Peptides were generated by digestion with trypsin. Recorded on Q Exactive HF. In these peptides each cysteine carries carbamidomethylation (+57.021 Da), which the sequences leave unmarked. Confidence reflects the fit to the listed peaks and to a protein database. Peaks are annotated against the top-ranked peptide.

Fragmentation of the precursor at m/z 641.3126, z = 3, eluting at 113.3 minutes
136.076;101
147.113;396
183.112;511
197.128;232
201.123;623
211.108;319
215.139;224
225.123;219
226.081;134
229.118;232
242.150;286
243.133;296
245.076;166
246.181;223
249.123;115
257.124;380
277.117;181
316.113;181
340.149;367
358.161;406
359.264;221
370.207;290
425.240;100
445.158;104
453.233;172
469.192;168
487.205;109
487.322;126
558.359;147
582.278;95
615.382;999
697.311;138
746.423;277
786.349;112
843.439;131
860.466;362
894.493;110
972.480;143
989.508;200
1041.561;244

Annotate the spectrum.
y1 147.113
a2 201.123
b2-H2O 211.108
int EL-CO 215.139
int EL-H2O 225.123
b2 229.118
int QL 242.150
int EL 243.133
int ED 245.076
y2 246.181
int FE-CO 249.123
int GAQ 257.124
int FE 277.117
int EDA 316.113
b3-H2O 340.149
b3 358.161
y3 359.264
int GAQL 370.207
b4-H2O 453.233
int ELED 487.205
y4 487.322
y5 558.359
b5-H2O 582.278
y6 615.382
y7 746.423
b7 786.349
y8-NH3 843.439
y8 860.466
y9-NH3 972.480
y9 989.508

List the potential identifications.
#1 EVELEDAFENMGAQLVK, firm, 99%

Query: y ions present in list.
y1, y2, y3, y4, y5, y6, y7, y8 and y9.

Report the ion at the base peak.
The peak at m/z 615.382 is the ion y6, which here means the last 6 residues (GAQLVK), charge 1+.